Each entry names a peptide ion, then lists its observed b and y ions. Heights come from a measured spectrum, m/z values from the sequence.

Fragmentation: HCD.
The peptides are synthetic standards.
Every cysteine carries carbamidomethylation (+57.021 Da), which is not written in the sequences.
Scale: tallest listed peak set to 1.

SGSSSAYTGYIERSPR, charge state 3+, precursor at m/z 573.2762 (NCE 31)
145.0608 [0.24] b2
232.0928 [0.12] b3
258.1561 [0.03] y4++
272.1717 [0.01] y2
319.1248 [0.01] b4
359.2037 [0.01] y3
460.7511 [0.03] y7++
489.2618 [0.13] y8++
515.3049 [0.03] y4
539.7856 [0.41] y9++
621.3173 [0.85] y10++
656.8359 [0.73] y11++
700.3519 [1.00] y12++
743.8679 [0.73] y13++
787.3839 [0.54] y14++
815.8947 [0.20] y15++
1078.5640 [0.05] y9

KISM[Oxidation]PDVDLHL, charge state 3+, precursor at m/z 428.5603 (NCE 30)
132.1019 [0.96] y1
238.6305 [0.07] b4++
242.1863 [0.27] b2
269.1608 [1.00] y2
298.6738 [0.06] y5++
329.2183 [0.62] b3
344.6703 [0.11] b6++
382.2449 [0.52] y3
404.7136 [0.42] y7++
476.2537 [0.97] b4
497.2718 [0.63] y4
573.3065 [0.04] b5
596.3402 [0.66] y5
688.3334 [0.41] b6
711.3672 [0.25] y6
808.4199 [0.34] y7

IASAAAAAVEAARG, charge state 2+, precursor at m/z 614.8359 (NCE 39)
185.1284 [0.41] b2
232.1404 [0.06] y2
272.1605 [0.23] b3
303.1775 [0.05] y3
343.1976 [0.07] b4
374.2146 [0.23] y4
414.2347 [0.06] b5
503.2572 [0.22] y5
556.3090 [0.03] b7
602.3256 [0.33] y6
673.3628 [0.69] y7
744.3999 [0.77] y8
815.4370 [1.00] y9
886.4741 [0.61] y10
957.5112 [0.23] y11
1044.5432 [0.58] y12
1115.5803 [0.21] y13

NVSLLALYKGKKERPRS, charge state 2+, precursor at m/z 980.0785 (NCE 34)
214.1186 [0.82] b2
301.1506 [0.45] b3
359.2037 [0.45] y3
414.2347 [0.18] b4
515.3049 [0.36] y4
527.3188 [0.18] b5
598.3559 [0.36] b6
716.9228 [0.27] y12++
773.4648 [0.27] y13++
830.0068 [0.18] y14++
873.5229 [0.55] y15++
923.0571 [0.18] y16++
927.5573 [1.00] b16++
957.5588 [0.27] y8
1085.6538 [0.36] y9
1248.7172 [0.27] y10
1361.8011 [0.18] y11
1432.8383 [0.27] y12
1444.8522 [0.18] b13

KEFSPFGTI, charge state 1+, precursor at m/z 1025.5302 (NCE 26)
258.1448 [0.02] b2
405.2133 [0.03] b3
437.2395 [0.03] y4
492.2453 [0.27] b4
534.2922 [1.00] y5
589.2980 [0.06] b5
621.3243 [0.33] y6
736.3665 [0.24] b6
768.3926 [0.12] y7
793.3879 [0.18] b7
894.4356 [0.39] b8
897.4352 [0.05] y8

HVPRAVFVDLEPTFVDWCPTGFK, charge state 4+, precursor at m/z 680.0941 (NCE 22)
147.1128 [0.03] y1
237.1346 [0.03] b2
351.2027 [0.02] y3
448.2102 [0.07] y7++
487.9331 [0.03] b13+++
505.7237 [0.03] y8++
511.2825 [0.02] b9++
549.3031 [0.16] y5
555.2579 [0.05] y9++
567.8246 [0.03] b10++
569.9788 [0.03] b15+++
628.7921 [0.05] y10++
632.3458 [0.34] b11++
670.3475 [0.02] b17+++
680.8723 [1.00] b12++
709.3338 [0.16] y6
727.8423 [0.09] y12++
731.3961 [0.19] b13++
804.9303 [0.19] b14++
854.4645 [0.07] b15++
895.4131 [0.12] y7
911.9780 [0.17] b16++
1010.4400 [0.24] y8
1109.5084 [0.09] y9

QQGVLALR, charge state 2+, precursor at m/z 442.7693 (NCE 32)
175.1190 [0.65] y1
236.6657 [0.03] y4++
257.1244 [0.04] b2
288.2030 [0.24] y2
359.2401 [0.44] y3
472.3242 [0.75] y4
571.3926 [0.11] y5
628.4141 [1.00] y6
756.4727 [0.08] y7

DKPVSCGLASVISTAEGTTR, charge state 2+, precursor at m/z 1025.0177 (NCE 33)
175.1190 [0.10] y1
244.1292 [0.14] b2
434.2358 [0.34] y4
440.2504 [0.14] b4
527.2824 [0.08] b5
563.2784 [0.10] y5
634.3155 [0.16] y6
687.3130 [0.10] b6
735.3632 [0.25] y7
805.3961 [0.03] y16++
822.3952 [0.72] y8
857.4186 [0.13] b8
903.4567 [0.83] y18++
928.4557 [0.13] b9
935.4792 [0.83] y9
967.5042 [0.25] y19++
1015.4877 [0.08] b10
1034.5476 [0.39] y10
1114.5562 [0.04] b11
1121.5797 [0.98] y11
1192.6168 [1.00] y12
1227.6401 [0.04] b12
1305.7009 [0.22] y13
1362.7223 [0.60] y14
1522.7529 [0.35] y15
1609.7850 [0.51] y16
1708.8534 [0.11] y17
1805.9062 [0.04] y18

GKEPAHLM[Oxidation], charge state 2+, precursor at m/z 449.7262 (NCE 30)
166.0532 [0.37] y1
186.1237 [0.57] b2
279.1373 [0.12] y2
292.6467 [0.08] y5++
310.6612 [0.04] b6++
315.1663 [0.40] b3
367.2032 [0.07] b7++
412.2191 [0.02] b4
416.1962 [0.14] y3
421.2155 [0.10] y7++
487.2333 [0.04] y4
584.2861 [1.00] y5
620.3151 [0.09] b6
713.3287 [0.48] y6
733.3992 [0.08] b7

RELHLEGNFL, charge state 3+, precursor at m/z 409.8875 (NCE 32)
132.1019 [0.37] y1
268.6506 [0.53] b4++
279.1703 [0.04] y2
286.1510 [0.04] b2
325.1927 [0.27] b5++
389.7140 [0.49] b6++
399.2350 [0.14] b3
418.2247 [0.47] b7++
475.2462 [0.37] b8++
536.2939 [1.00] b4
548.7803 [0.03] b9++
649.3780 [0.21] b5
778.4206 [0.05] b6
835.4421 [0.08] b7
949.4850 [0.20] b8